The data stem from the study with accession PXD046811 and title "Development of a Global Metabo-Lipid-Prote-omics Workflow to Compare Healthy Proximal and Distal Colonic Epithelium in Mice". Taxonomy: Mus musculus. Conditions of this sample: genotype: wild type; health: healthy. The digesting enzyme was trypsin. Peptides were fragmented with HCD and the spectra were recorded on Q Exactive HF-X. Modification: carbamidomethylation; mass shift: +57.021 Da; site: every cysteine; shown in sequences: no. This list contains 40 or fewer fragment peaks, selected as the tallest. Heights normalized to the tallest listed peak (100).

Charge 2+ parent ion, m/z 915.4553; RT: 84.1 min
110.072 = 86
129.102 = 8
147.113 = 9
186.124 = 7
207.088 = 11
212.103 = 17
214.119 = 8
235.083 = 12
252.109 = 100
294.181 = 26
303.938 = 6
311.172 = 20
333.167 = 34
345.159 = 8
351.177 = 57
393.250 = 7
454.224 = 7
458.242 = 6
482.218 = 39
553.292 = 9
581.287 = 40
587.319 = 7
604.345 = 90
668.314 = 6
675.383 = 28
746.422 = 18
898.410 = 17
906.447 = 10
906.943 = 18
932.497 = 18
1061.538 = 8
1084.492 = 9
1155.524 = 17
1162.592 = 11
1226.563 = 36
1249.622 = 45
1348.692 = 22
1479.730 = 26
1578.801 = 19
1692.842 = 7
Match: HNVMVSTEWAAPNVFK (99%)
Elemental formula: C83H124N22O23S | Mass error: +1.6 ppm | Explained intensity: 98% | Bond coverage: 14 of 15 | Residues the ladder does not order: P12-N13
Peaks accounted for:
147.113: y1
294.181: y2
393.250: y3
604.345: y5
675.383: y6
746.422: y7
932.497: y8
1061.538: y9
1162.592: y10
1249.622: y11
1348.692: y12
1479.730: y13
1578.801: y14
1692.842: y15
252.109: b2
351.177: b3
482.218: b4
581.287: b5
668.314: b6
898.410: b8
1084.492: b9
1155.524: b10
1226.563: b11
129.102: y1-H2O
587.319: y5-NH3
458.242: y8-NH3++
235.083: b2-NH3
333.167: b3-H2O
454.224: a4
553.292: a5
906.447: precursor-H2O++
906.943: precursor-NH3++
186.124: internal NV-CO
212.103: internal PN
214.119: internal NV
311.172: internal PNV
345.159: internal NVM
110.072: immonium H